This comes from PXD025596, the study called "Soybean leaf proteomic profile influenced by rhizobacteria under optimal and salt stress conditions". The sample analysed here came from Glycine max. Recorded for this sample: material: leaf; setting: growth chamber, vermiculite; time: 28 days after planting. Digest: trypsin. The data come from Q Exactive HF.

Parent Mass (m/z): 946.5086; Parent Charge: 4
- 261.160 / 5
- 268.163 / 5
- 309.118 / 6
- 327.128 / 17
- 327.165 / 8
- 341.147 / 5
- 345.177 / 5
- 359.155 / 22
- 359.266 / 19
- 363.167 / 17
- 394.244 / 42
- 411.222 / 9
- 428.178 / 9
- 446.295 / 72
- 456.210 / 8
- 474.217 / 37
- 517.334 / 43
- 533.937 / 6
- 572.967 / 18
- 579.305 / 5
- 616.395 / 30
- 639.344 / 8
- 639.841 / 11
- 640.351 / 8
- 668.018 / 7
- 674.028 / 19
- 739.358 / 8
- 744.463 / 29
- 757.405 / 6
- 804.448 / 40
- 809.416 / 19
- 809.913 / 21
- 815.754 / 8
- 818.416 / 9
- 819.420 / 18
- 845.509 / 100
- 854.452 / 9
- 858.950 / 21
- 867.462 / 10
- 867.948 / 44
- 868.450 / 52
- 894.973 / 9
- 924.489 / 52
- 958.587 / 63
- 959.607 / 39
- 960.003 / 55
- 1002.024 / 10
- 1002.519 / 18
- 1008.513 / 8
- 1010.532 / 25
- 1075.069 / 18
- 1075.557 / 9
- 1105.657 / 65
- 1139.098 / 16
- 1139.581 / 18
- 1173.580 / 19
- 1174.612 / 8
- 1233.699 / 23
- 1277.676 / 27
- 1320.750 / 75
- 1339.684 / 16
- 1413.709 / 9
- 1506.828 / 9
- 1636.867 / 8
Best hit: SKEEPPAKPLAEPSSSVLATQESVSQFITQVASLVK, 99%
Modifications: none
Formula: C167H276N42O57
Calculated monoisotopic mass: 3781.9990 Da
Explained intensity: 80%
Backbone bonds with an ion: 21 of 35
Observed mass: 3782.005 Da
Order taken from the database: S1-E3, P5-A7, P9-E12, P13-S16, Q21-E22, S23-V24, L34-K36
What each peak is: 845.51: y_8 | 1320.75: y_12 | 446.30: y_4 | 1105.66: y_10 | 958.59: y_9 | 960.00: b_19(2+) | 868.45: b_17(2+)+i | 924.49: b_18(2+) | 867.95: b_17(2+) | 517.33: y_5 | 394.24: PPAK internal | 474.22: b_4 | 616.40: y_6 | 744.46: y_7 | 1277.68: b_12 | 1010.53: b_20(2+) | 1233.70: y_11 | 359.16: TQE internal | 858.95: b_17-H2O(2+) | 809.91: b_16-NH3(2+) | 1173.58: b_23-H2O(2+) | 674.03: b_20(3+) | 809.42: b_16-H2O(2+) | 359.27: y_3 | 1002.52: b_20-NH3(2+)+i | 363.17: SQF internal | 1139.10: b_22(2+) | 1339.68: b_26(2+) | 639.84: b_12(2+)+i | 1002.02: b_20-NH3(2+) | 867.46: b_8 | 818.42: b_16(2+) | 411.22: PLAE internal | 1506.83: y_14 | 456.21: b_4-H2O | 640.35: b_19(3+) | 327.17: b_3-H2O | 739.36: b_7 | 639.34: b_12(2+) | 341.15: TQE-H2O internal | 261.16: FI internal | 345.18: b_3